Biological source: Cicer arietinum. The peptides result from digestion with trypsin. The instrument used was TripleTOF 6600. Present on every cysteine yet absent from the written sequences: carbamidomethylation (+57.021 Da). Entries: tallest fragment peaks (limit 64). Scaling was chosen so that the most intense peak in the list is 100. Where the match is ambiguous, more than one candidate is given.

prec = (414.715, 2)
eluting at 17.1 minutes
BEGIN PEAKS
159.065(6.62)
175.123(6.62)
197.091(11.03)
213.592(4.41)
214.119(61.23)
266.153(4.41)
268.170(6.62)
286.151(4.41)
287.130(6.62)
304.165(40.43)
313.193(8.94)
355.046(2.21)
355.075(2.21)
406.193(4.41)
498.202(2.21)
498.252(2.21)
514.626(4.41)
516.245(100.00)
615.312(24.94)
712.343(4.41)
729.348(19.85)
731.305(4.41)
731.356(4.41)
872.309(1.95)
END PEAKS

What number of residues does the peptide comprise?
Residue count: 7.

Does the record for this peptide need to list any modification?
No, none.

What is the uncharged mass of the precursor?
Subtract 1.00728 from the m/z and multiply the result by 2: 827.415 Da.

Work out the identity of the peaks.
304.165 is y2, 516.245 is y4, 615.312 is y5, 729.348 is y6, 214.119 is b2, 286.151 is y2-H2O, 287.130 is y2-NH3, 197.091 is b2-NH3

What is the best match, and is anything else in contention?
VNVPDER (prob. 0.99)

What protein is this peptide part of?
Obg-like ATPase 1 (LOC101499416, A0A1S2XAS4), residues 66 to 72.

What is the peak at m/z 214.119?
m/z 214.119: b2, the first 2 residues (VN), charge 1+.